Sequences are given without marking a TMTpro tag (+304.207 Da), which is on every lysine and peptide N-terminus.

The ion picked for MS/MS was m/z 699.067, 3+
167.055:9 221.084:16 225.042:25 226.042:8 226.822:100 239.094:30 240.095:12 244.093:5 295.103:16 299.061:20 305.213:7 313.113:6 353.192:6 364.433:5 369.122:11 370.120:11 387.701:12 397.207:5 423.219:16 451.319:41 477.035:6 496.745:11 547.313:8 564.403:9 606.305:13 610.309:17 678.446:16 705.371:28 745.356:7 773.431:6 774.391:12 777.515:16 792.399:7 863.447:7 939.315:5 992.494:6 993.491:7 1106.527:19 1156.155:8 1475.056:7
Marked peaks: 305.213 (cleaved tag); 451.319 (y1); 564.403 (y2); 606.305 (b3); 678.446 (y3); 705.371 (b4); 774.391 (b5-H2O); 777.515 (y4); 792.399 (b5); 863.447 (b6); 1106.527 (b8)
Potential peptides: {"GDEVSAENIVVNLK": "secure"}
Modifications: only the fixed ones
Theoretical neutral mass: 2094.1818 Da
Intensity explained: 30%
Bond coverage: 9 of 13
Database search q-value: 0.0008
Protein's organism: Bdellovibrio bacteriovorus
Observed mass: 2094.179 Da
Termini: one end was not made by the enzyme
Order not fixed by the main ion series: G1-E3, E7-N8, I9-V10

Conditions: The peptides result from digestion with trypsin. For these measurements the instrument was Orbitrap Fusion Lumos.